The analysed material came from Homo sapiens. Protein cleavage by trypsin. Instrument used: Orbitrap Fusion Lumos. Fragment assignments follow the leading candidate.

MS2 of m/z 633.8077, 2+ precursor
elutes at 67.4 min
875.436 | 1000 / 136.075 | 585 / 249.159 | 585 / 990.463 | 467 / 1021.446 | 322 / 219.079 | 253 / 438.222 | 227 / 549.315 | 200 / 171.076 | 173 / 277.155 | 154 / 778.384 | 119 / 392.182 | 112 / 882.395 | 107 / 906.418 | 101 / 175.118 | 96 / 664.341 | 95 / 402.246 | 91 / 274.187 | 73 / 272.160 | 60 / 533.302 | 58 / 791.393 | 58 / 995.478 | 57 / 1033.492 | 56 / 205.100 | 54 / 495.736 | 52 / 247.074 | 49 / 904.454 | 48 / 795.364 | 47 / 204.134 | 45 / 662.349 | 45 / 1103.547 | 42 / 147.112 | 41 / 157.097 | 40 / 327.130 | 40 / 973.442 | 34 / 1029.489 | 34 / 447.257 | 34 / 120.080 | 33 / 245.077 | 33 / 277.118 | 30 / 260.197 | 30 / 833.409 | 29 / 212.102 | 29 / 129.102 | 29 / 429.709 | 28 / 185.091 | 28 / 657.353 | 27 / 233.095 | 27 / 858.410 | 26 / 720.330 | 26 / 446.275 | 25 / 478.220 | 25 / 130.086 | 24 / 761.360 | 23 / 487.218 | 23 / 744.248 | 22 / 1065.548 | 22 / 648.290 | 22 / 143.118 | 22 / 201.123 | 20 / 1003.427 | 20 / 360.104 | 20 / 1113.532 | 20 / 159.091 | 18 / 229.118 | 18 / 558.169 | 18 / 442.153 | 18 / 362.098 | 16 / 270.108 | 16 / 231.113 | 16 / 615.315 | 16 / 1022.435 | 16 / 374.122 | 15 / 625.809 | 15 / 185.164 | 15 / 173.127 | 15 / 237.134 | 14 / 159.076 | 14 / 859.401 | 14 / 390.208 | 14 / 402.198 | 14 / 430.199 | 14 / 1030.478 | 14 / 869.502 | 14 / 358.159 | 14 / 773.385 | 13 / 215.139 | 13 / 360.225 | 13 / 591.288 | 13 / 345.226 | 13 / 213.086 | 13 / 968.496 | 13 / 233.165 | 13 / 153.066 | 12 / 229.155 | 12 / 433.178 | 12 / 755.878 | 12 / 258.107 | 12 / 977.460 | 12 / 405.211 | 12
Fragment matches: y1+ at 175.118, y2+ at 274.187, y3+ at 345.226, y4+ at 402.246, y5+ at 549.315, y6+ at 664.341, y7+ at 778.384, y8+ at 875.436, y8++ at 438.222, y9+ at 990.463, y9++ at 495.736, y10+ at 1103.547, b2+ at 277.155, b3+ at 392.182, y7-NH3+ at 761.360, y8-NH3+ at 858.410, y8-NH3++ at 429.709, y9-NH3+ at 973.442, y9-NH3++ at 487.218, a2+ at 249.159, DP-CO internal at 185.091, LD-CO internal at 201.123, PN internal at 212.102, DP internal at 213.086, LD internal at 229.118, DPN internal at 327.130, imm F at 120.080, imm Y at 136.075
Potential peptides:
* YLDPNDFGAVR [99%]
Elemental formula: C57H83N15O18; Calculated monoisotopic mass: 1265.6041 Da; Error: -2.5 ppm; Bond coverage: 10 of 10; Species: Homo sapiens; Neutral mass: 1265.601 Da
Likely co-fragmented peptide: DMDDEESWIK (2+), giving y1+ at 147.112, b2+ at 247.074, y2+ at 260.197, y3+ at 446.275, y5+ at 662.349, y6+ at 791.393, y7+ at 906.418, y8+ at 1021.446